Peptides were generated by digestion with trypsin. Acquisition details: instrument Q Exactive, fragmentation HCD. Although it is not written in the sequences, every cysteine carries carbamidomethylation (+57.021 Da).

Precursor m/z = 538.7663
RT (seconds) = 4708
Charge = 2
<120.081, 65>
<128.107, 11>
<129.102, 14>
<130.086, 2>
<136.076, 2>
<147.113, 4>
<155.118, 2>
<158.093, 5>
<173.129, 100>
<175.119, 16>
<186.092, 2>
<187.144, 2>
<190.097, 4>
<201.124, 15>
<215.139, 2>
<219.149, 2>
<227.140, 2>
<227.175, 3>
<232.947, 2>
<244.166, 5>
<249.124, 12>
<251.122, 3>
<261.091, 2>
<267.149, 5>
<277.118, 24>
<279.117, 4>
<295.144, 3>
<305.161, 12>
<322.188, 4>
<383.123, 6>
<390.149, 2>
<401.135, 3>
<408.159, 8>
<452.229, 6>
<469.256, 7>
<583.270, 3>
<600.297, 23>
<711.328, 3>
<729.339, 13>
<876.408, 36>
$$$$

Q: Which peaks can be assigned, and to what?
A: y1 = 175.12; y2 = 322.19; y3 = 469.26; y4 = 600.30; y5 = 729.34; y6 = 876.41; b2 = 201.12; y1-NH3 = 158.09; y2-NH3 = 305.16; y3-NH3 = 452.23; y4-NH3 = 583.27; y5-H2O = 711.33; a2 = 173.13; internal FE-CO = 249.12; internal MF-CO = 251.12; internal EM = 261.09; internal FF-CO = 267.15; internal FE = 277.12; internal MF = 279.12; internal FF = 295.14; internal FEM-H2O = 390.15; internal FEM = 408.16; imm(F) = 120.08

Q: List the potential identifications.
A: TVFEMFFR (very high, 99%)